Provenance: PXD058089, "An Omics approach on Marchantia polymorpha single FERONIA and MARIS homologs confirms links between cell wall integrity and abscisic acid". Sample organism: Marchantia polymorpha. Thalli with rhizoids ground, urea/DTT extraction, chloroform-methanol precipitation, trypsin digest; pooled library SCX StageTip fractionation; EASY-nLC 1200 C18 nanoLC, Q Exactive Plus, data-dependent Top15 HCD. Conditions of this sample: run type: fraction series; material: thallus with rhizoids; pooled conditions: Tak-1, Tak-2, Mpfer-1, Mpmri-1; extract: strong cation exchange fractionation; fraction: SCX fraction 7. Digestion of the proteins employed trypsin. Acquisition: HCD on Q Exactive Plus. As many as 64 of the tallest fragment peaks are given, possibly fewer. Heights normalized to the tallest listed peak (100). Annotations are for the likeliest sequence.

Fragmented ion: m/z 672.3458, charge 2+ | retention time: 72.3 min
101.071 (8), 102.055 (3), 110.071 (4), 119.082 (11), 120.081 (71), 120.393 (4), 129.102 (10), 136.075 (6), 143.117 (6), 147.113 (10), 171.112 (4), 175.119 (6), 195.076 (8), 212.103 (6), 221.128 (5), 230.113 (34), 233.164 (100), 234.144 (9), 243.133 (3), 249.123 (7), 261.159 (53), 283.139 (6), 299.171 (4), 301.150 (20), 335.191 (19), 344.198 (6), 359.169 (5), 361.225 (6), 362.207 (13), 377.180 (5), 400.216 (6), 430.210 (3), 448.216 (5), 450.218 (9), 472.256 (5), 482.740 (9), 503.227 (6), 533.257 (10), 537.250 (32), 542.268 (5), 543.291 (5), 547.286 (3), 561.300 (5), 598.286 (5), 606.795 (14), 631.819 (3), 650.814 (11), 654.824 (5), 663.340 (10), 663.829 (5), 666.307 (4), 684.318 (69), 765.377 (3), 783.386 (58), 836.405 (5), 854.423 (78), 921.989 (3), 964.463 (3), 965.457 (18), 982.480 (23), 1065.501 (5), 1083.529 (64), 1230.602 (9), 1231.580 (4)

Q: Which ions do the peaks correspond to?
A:
  233.164 a2
  854.423 y8
  120.081 F immonium
  684.318 y6
  1083.529 y10
  783.386 y7
  261.159 b2
  230.113 TQ internal
  537.250 y5
  982.480 y9
  301.150 TQA internal
  335.191 y3
  965.457 y9-NH3
  606.795 y11-H2O 2+
  362.207 b3
  147.113 y1
  663.340 p-H2O 2+
  129.102 y1-H2O
  450.218 y4
  234.144 y2
  1230.602 y11
  482.740 y9-H2O 2+
  101.071 Q immonium
  249.123 FT internal
  212.103 TQ-H2O internal
  143.117 AV-CO internal
  400.216 TQAV internal
  283.139 TQA-H2O internal
  344.198 b3-H2O
  836.405 y8-H2O
  448.216 FTQA internal
  561.300 b5
  472.256 b4-H2O
  377.180 FTQ internal
  663.829 p-NH3 2+
  542.268 y10 2+
  221.128 FT-CO internal
  543.291 b5-H2O
  359.169 FTQ-H2O internal
  171.112 AV internal
  666.307 y6-H2O
  299.171 QAV internal
  964.463 y9-H2O
  765.377 y7-H2O

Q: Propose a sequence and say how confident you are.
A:
#1 LFTQAVFSDTSK | almost certain, 99%

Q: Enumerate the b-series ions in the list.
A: b2, b3 and b5.